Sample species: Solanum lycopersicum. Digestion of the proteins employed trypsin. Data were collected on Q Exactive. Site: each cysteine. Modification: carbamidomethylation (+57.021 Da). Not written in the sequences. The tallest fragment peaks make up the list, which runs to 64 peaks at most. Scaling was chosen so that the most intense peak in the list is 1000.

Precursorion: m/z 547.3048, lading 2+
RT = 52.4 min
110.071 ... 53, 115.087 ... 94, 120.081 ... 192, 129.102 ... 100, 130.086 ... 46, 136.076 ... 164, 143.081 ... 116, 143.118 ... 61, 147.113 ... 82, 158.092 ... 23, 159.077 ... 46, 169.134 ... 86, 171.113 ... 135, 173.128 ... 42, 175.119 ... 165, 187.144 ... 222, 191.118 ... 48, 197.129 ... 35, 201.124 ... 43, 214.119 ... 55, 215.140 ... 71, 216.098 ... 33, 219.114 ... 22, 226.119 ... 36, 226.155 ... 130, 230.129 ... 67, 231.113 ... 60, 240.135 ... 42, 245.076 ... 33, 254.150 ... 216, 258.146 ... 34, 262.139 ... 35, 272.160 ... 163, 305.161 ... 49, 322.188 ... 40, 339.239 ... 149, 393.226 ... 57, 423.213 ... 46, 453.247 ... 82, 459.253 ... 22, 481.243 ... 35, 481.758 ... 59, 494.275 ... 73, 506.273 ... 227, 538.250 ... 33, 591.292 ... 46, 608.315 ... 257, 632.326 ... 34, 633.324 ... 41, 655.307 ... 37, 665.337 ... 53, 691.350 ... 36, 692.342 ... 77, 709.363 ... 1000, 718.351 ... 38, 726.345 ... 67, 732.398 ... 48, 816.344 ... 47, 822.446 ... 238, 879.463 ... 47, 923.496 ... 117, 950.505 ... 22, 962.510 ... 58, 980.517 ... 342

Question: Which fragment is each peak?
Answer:
- y1, 175.119
- y2, 322.188
- y3, 393.226
- y4, 494.275
- y5, 608.315
- y6, 709.363
- y7, 822.446
- y8, 923.496
- y9, 980.517
- b2, 171.113
- b3, 272.160
- y1-NH3, 158.092
- y2-NH3, 305.161
- y5-NH3, 591.292
- y6-H2O, 691.350
- y6-NH3, 692.342
- y8-H2O^2, 453.247
- y9-H2O, 962.510
- y9-H2O^2, 481.758
- b3-H2O, 254.150
- a2, 143.118
- internal GT, 159.077
- internal TI-CO, 187.144
- internal AF-CO, 191.118
- internal TI-H2O, 197.129
- internal TI, 215.140
- internal TN, 216.098
- internal AF, 219.114
- imm. F, 120.081

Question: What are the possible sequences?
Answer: LGTITNTAFR
Assignment confidence: 99%
Likely also present: KGQPEDAVYDFEDK (3+, m/z 547.58): y1 147.113, y2 262.139, y4 538.250, b6 655.307, b7 726.345, y6 816.344